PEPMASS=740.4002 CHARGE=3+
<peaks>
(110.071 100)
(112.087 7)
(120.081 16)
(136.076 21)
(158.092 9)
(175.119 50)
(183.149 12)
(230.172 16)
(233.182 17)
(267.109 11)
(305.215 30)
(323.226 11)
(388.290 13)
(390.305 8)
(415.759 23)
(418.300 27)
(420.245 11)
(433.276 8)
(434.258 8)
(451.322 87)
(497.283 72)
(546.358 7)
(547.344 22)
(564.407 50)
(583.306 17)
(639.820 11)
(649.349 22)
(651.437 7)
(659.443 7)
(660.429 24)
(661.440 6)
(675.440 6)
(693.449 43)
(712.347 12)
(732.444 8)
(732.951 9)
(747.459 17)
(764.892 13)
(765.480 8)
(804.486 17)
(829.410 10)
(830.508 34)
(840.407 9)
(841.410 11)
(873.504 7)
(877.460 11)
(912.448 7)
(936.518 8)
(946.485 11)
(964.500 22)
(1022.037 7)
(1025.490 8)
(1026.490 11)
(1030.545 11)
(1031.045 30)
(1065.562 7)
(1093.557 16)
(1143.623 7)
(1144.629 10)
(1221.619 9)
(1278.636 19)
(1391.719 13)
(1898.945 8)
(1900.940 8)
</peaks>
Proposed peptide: [TMTpro]-DYEQANLNMANSIK[TMTpro]
Chance of being right: 90%
Could also be: none
Molecular formula: C83[13C]14H157N21[15N]4O31S | Matched intensity: 24% | Cleavages seen: 9 of 13 | Source protein: Kinesin-like protein KIF20B (KIF20B, Q96Q89) | Residues: 255-268 | Taxon: Homo sapiens | Observed mass: 2218.179 Da
Ions assigned: imm. Y 136.076, cleaved tag 305.215, b1 420.245, y1 451.322, y2 564.407, b2 583.306, y3 651.437, b3 712.347, y4-H2O 747.459, y4 765.480, b4 840.407, b6 1025.490

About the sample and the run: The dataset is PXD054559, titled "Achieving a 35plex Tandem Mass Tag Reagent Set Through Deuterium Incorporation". Taxonomy: Homo sapiens. Conditions of this sample: material: cells. Proteolysis was carried out with trypsin. Fragmentation technique: HCD.